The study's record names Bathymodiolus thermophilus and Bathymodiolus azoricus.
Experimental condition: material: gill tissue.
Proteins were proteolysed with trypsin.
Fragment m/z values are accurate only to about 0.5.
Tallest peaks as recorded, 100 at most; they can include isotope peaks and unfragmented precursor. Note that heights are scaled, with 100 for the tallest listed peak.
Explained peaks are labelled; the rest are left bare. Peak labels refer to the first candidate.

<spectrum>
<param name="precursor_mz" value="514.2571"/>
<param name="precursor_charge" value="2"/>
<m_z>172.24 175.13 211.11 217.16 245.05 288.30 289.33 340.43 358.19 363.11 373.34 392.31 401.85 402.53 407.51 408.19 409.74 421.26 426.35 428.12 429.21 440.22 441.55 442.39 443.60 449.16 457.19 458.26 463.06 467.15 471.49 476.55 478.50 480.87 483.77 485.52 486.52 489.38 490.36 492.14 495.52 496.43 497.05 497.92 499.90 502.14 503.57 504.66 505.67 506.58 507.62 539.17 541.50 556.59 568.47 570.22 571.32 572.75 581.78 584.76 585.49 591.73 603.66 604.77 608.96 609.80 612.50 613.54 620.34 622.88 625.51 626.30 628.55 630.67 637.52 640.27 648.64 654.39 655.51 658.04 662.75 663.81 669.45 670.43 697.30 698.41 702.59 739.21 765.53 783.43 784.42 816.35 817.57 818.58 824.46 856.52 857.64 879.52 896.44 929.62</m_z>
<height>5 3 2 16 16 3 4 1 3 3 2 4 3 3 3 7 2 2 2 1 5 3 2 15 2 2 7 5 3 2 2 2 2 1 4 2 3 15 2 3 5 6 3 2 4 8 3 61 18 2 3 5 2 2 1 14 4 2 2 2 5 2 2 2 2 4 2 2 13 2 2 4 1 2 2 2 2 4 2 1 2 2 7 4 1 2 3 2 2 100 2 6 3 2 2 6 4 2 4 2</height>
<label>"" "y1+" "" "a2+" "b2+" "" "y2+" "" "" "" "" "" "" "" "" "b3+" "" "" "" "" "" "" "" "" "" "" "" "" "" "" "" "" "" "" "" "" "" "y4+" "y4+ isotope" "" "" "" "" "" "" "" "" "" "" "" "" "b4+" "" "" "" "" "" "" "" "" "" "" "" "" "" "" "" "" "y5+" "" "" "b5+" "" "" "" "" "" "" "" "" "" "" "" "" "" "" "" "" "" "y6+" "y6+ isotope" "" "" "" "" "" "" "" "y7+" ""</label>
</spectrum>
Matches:
#1 MIYMSLNR, probability 99%
Mods: none
Molecular formula: C44H74N12O12S2
Error: +0.6 ppm
Intensity explained: 36%
Bonds covered: 7 of 7
Neutral mass: 1026.500 Da